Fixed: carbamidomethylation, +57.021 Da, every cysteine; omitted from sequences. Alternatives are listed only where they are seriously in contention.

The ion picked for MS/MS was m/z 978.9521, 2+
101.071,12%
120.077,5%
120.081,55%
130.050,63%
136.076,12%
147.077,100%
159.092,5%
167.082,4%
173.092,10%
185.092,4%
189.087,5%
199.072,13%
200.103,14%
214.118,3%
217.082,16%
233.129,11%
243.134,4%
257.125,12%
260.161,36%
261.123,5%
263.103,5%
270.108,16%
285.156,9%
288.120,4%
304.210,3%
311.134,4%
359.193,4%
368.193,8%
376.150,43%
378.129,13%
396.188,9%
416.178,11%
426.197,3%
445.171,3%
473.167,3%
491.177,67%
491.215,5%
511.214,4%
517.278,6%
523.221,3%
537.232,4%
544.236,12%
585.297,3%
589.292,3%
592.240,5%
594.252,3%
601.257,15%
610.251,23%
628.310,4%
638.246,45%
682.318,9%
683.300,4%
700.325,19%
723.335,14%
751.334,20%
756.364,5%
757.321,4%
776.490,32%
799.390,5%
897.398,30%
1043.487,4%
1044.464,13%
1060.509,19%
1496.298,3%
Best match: DTAQQGVVNFPYDDFIQ, very strong, 99%
PTMs: none
Monoisotopic mass: 1955.8901 Da
Explained intensity: 82%
Bonds covered: 11 of 16
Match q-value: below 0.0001
Taxon: Homo sapiens
Specificity: one end was not made by the enzyme
Stretches of unproven order: D1-T2, P11-F15
Identified fragments: immonium Q = 101.07, immonium F = 120.08, y1-NH3 = 130.05, immonium Y = 136.08, y1 = 147.08, int(TA) = 173.09, a2 = 189.09, b2-H2O = 199.07, int(AQ) = 200.10, int(VN) = 214.12, b2 = 217.08, int(PY-CO) = 233.13, y2-NH3 = 243.13, int(QQ) = 257.13, y2 = 260.16, int(PY) = 261.12, int(DF) = 263.10, b3-H2O = 270.11, int(QGV) = 285.16, b3 = 288.12, int(PYD) = 376.15, int(DDF) = 378.13, b4 = 416.18, int(PYDD) = 491.18, int(DDFI) = 491.22, int(FPYD) = 523.22, b5 = 544.24, b6 = 601.26, int(PYDDF) = 638.25, b7-H2O = 682.32, b7-NH3 = 683.30, b7 = 700.33, int(PYDDFI) = 751.33, b8 = 799.39, y7 = 897.40, b10-NH3 = 1043.49, y8 = 1044.46, b10 = 1060.51

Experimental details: The sample originates from Homo sapiens. Sample details: material: brain microvessels; extract: tryptic peptides (FASP). enzyme=trypsin. Acquired on Q Exactive HF with HCD.